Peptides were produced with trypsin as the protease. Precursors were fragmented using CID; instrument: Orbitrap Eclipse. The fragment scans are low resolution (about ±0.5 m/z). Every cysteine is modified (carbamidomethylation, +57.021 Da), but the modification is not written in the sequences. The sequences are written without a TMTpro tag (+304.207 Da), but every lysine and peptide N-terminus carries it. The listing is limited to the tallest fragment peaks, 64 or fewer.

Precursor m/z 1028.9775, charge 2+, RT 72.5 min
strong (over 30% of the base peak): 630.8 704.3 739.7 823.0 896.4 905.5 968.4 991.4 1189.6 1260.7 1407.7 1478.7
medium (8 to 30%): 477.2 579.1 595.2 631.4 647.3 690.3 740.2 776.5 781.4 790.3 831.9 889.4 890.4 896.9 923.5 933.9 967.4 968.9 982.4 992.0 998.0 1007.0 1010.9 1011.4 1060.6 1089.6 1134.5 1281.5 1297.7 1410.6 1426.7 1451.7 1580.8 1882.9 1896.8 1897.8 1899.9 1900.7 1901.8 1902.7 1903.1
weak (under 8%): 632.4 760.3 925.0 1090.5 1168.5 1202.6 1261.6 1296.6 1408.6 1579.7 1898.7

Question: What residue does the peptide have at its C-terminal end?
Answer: Glycine [G].

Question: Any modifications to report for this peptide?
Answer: No, there is none to report.

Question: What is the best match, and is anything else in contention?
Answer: NLDEFHEAFATTEGDG [near certain]

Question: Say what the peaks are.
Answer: 579.1: y6, 1134.5: y11, 1281.5: y12, 1410.6: y13, 647.3: b3, 776.5: b4, 923.5: b5, 1060.6: b6, 1189.6: b7, 1260.7: b8, 630.8: b8++, 1407.7: b9, 704.3: b9++, 1478.7: b10, 739.7: b10++, 1579.7: b11, 933.9: b14++, 991.4: b15++, 925.0: b14-H2O++, 905.5: b5-H2O or b13++, 1261.6: b8 13C, 1408.6: b9 13C